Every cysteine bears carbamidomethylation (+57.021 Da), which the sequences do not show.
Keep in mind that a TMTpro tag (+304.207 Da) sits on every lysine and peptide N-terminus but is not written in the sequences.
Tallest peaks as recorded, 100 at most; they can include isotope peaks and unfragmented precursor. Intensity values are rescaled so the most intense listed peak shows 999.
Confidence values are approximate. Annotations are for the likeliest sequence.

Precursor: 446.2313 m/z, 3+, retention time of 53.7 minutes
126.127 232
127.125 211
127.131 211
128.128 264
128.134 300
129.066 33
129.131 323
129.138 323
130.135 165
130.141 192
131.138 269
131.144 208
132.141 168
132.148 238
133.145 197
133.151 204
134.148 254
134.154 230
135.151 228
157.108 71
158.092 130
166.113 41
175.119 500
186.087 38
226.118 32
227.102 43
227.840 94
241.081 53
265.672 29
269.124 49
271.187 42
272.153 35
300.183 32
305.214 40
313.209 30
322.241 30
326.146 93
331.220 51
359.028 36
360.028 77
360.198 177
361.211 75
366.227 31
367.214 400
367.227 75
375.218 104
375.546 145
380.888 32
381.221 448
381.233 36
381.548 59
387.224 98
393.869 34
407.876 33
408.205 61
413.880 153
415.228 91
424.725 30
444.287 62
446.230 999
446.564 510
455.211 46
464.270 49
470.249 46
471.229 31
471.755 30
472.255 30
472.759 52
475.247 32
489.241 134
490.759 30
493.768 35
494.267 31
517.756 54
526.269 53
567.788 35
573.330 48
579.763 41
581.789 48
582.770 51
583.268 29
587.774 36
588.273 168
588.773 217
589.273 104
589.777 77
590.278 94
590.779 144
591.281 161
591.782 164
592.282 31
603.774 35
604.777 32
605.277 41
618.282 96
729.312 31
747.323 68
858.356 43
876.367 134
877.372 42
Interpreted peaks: 175.12 -> y(1), 360.20 -> y(3), 489.24 -> y(4), 618.28 -> y(5), 747.32 -> y(6), 876.37 -> y(7), 424.73 -> b(4) 2+, 517.76 -> b(6) 2+, 581.79 -> b(7) 2+, 157.11 -> y(1)-H2O, 158.09 -> y(1)-NH3, 471.23 -> y(4)-H2O, 729.31 -> y(6)-H2O, 858.36 -> y(7)-H2O, 573.33 -> b(2)-NH3, 446.23 -> precursor 3+, 305.21 -> whole tag, 126.13 -> reporter ion, 127.13 -> reporter ion, 127.13 -> reporter ion, 128.13 -> reporter ion, 128.13 -> reporter ion, 129.13 -> reporter ion, 129.14 -> reporter ion, 130.14 -> reporter ion, 130.14 -> reporter ion, 131.14 -> reporter ion, 131.14 -> reporter ion, 132.14 -> reporter ion, 132.15 -> reporter ion, 133.15 -> reporter ion, 133.15 -> reporter ion, 134.15 -> reporter ion, 134.15 -> reporter ion, 135.15 -> reporter ion, 446.56 -> precursor 3+ isotope, 877.37 -> y(7) isotope
Match: REEEEGQR
How sure: 0.99
Mods: only the fixed ones
Precursor error: +1.3 ppm
Matched intensity: 61%
Bond coverage: 7 of 7
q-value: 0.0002
From protein: TATA box-binding protein-associated factor RNA polymerase I subunit C (TAF1C, Q15572)
Precursor neutral mass: 1335.672 Da
Residues the ladder does not order: none

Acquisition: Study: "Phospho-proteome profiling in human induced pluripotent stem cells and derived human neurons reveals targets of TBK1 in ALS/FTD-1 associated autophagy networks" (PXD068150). The sample derives from Homo sapiens. The study identifies TBK1 phosphorylation targets linked to ALS/FTD by comparing isogenic induced pluripotent stem cell lines with different TBK1 genotypes, both as proliferating stem cells and as induced excitatory neurons. Samples were multiplexed with TMTpro 18-plex labels and analysed by phosphoproteomics normalised to protein abundance. Sample details: method: TMTpro 18-plex, Orbitrap HCD MS2. Cleaved with trypsin. The peptide ions were fragmented by HCD.